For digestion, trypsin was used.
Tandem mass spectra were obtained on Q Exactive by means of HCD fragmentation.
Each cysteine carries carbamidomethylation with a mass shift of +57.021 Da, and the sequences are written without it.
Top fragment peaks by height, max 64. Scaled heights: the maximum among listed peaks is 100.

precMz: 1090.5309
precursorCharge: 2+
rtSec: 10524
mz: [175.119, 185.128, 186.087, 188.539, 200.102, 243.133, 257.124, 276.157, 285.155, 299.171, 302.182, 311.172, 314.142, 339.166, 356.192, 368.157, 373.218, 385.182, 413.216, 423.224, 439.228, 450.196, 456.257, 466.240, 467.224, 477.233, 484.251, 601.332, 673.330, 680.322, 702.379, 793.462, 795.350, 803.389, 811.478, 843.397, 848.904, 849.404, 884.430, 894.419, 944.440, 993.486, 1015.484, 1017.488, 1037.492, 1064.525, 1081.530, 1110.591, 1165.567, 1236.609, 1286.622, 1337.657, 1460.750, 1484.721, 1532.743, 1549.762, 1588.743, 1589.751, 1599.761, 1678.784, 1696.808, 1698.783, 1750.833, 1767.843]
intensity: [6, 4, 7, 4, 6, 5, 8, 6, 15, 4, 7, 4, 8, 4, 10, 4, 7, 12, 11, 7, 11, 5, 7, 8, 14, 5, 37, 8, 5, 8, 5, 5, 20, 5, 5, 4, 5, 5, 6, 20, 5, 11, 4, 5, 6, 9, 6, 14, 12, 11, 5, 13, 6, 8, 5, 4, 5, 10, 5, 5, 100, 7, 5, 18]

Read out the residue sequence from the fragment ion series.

From precursor m/z 1090.5309 and charge 2+, the neutral mass comes to 2179.047 Da.

y series read C-terminus first; origin at water plus a proton (19.018):
y2 276.157: +257.139 = a gap that fits E + K, or R + T (order open)
y3 423.224: +147.067 = F
y5 680.322: +257.098 = a gap that fits A + W, or C(+57.02) + P, or E + Q (order open)
y6 795.350: +115.028 = D
y7 894.419: +99.069 = V
y8 993.486: +99.067 = V
y9 1064.525: +71.039 = A
y10 1165.567: +101.042 = T
y11 1236.609: +71.042 = A
y12 1337.657: +101.048 = T
y13 1484.721: +147.064 = F
y14 1599.761: +115.040 = D
y15 1696.808: +97.047 = P
y16 1767.843: +71.035 = A
From the last y ion up to MH+: 412.21 = residues left unassigned

b fragments, read from the N-terminus, starting with one proton (1.007):
b 285.155: +284.148 = a gap that fits Q + R (order open)
b 413.216: +128.061 = Q
b 484.251: +71.035 = A
b 843.397: +359.146 = residues left unassigned
b 944.440: +101.043 = T
b 1015.484: +71.044 = A

These steps get as far as [284.148 Da]QAPDFTATAVVD[257.098 Da]F[257.139 Da], leaving the gaps open.

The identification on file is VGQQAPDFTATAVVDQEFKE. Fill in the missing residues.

Gap 284.148 -> VGQ (284.148)
Gap 257.098 -> QE (257.101)
Gap 257.139 -> KE (257.138)
Its calculated mass is 2179.043 Da, and the precursor gives 2179.047.

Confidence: high
Peak identities: int GQ at 186.09, int QA at 200.10, int QQ at 257.12, y2+ at 276.16, b3+ at 285.16, int GQQA at 385.18, b4+ at 413.22, y3+ at 423.22, a5+ at 456.26, b5-H2O+ at 466.24, b5-NH3+ at 467.22, b5+ at 484.25, y5+ at 680.32, y6+ at 795.35, b8+ at 843.40, y15++ at 848.90, y15++ M+1 at 849.40, y16++ at 884.43, y7+ at 894.42, b9+ at 944.44, y8+ at 993.49, b10+ at 1015.48, y9+ at 1064.53, prec-H2O++ at 1081.53, y10+ at 1165.57, y11+ at 1236.61, y12+ at 1337.66, y13+ at 1484.72, y14+ at 1599.76, y15-H2O+ at 1678.78, y15+ at 1696.81, y16+ at 1767.84